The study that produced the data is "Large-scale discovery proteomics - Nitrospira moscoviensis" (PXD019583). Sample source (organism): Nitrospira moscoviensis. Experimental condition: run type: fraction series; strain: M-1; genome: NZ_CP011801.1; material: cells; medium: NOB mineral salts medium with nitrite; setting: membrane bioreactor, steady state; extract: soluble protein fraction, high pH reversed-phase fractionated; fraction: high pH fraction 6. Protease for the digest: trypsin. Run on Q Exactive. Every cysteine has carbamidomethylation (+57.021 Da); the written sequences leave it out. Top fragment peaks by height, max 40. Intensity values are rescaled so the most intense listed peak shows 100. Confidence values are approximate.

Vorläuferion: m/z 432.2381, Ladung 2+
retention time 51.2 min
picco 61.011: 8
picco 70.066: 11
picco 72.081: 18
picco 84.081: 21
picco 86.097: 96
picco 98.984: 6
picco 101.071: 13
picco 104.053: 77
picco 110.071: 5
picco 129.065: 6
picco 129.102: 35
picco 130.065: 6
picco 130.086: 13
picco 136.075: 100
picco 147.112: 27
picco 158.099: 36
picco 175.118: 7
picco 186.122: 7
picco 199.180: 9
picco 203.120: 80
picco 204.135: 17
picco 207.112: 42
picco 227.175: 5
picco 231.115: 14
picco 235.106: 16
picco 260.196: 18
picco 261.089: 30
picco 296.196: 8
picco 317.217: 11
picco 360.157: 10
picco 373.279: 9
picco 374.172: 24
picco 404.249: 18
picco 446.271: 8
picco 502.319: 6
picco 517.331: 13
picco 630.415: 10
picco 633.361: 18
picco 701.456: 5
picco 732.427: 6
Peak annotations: {"L/I immonium": 86.10, "a2": 203.12, "M immonium": 104.05, "y1-H2O": 129.10, "int. ME": 261.09, "y1": 147.11, "int. MEL": 374.17, "K-NH3 immonium": 84.08, "y2": 260.20, "y5": 633.36, "V immonium": 72.08, "b2": 231.12, "y1-NH3": 130.09, "int. VME": 360.16, "y3": 373.28, "int. LL-CO": 199.18, "y6": 732.43, "y4": 502.32, "int. LL": 227.18}
Putative IDs:
  MVMELLK: confident, 99%
Chemical formula: C38H70N8O10S2
Calculated mass: 862.4656 Da
Mass error: -4.6 ppm
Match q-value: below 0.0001
Stretches of unproven order: none
Probably mixed in: YAILSLGK (2+), giving y2 204.14, b2 235.11, y3 317.22, y4 404.25, y5 517.33, y6 630.42, y7 701.46